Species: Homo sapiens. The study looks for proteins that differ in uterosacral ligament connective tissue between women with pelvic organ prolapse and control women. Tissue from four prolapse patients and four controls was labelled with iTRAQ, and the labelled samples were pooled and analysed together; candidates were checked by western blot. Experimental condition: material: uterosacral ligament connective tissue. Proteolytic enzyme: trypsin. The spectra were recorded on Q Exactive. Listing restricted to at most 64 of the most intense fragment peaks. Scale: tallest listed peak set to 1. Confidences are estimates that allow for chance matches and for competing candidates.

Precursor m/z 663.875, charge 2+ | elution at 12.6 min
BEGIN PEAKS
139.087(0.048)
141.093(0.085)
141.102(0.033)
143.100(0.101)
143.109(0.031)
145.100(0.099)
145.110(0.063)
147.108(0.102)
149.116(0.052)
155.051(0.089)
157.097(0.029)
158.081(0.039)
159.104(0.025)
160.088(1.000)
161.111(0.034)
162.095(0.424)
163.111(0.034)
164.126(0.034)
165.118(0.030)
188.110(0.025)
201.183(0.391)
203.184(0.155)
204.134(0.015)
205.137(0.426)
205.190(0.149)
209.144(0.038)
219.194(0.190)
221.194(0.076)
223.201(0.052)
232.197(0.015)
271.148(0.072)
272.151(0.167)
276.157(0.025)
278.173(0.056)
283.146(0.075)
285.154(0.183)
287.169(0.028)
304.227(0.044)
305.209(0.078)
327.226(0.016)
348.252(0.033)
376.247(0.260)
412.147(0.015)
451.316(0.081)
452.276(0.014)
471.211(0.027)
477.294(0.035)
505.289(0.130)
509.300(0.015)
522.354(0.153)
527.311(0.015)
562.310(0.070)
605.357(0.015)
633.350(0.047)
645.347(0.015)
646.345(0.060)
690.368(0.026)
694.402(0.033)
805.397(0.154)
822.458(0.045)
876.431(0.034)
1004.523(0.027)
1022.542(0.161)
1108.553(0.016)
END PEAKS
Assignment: (itraq8)-AEGAGDAK(itraq8)
How sure: 0.99
Alternative assignments: none
Modifications: an iTRAQ 8-plex tag on the N-terminus and an iTRAQ 8-plex tag on K8
Chemical formula: C42[13C]14H95N15[15N]2O19
Intensity explained: 20%
Source protein: Non-histone chromosomal protein HMG-17 (HMGN2, P05204)
Residues: 83-90
Precursor neutral mass: 1325.735 Da
Residues the ladder does not order: none
Matched peaks: whole tag (305.209); a1 (348.252); b1 (376.247); y1 (451.316); a2 (477.294); b2 (505.289); y2 (522.354); b3 (562.310); a4 (605.357); b4 (633.350); b5 (690.368); y4 (694.402); b6 (805.397); y6 (822.458); b7 (876.431)